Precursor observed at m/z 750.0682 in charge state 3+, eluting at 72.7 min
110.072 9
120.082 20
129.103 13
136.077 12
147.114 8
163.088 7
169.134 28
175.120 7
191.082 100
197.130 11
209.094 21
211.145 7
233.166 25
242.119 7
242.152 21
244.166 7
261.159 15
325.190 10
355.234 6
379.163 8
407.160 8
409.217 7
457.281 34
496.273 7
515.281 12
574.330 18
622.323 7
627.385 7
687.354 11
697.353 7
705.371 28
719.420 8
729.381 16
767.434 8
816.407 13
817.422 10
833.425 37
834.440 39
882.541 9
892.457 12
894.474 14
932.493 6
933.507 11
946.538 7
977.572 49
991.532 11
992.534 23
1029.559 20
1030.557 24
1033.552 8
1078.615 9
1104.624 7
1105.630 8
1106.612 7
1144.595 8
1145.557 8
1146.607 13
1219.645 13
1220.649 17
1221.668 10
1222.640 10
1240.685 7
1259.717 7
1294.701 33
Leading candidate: N(deam)GTPLHTLGVIDPVQMSQLAR
Certainty: 85%
Chemical formula: C97H162N28O31S; Mass error: +6.5 ppm; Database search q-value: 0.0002; Species: Saccharomyces cerevisiae; Precursor neutral mass: 2247.183 Da; Residues the ladder does not order: N1-G9, S17-A20
Peak assignments: 110.07 = Imm-H, 175.12 = y1, 325.19 = int PVQ, 409.22 = b8-H2O^2, 496.27 = b10^2, 515.28 = y9^2, 574.33 = y5, 687.35 = y6-H2O, 705.37 = y6, 816.41 = y7-NH3, 817.42 = b8-H2O, 833.43 = y7, 892.46 = b9, 932.49 = y8, 991.53 = b10, 1029.56 = y9, 1030.56 = y9+i, 1104.62 = b11, 1105.63 = b11+i, 1144.60 = y10, 1219.65 = b12, 1220.65 = b12+i

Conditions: Species: Saccharomyces cerevisiae. Experimental condition: material: mitochondria; genotype: fmp40 deletion; method: Orbitrap Exploris 480, DDA positive mode. The protease here was trypsin. Precursor fragmentation: HCD.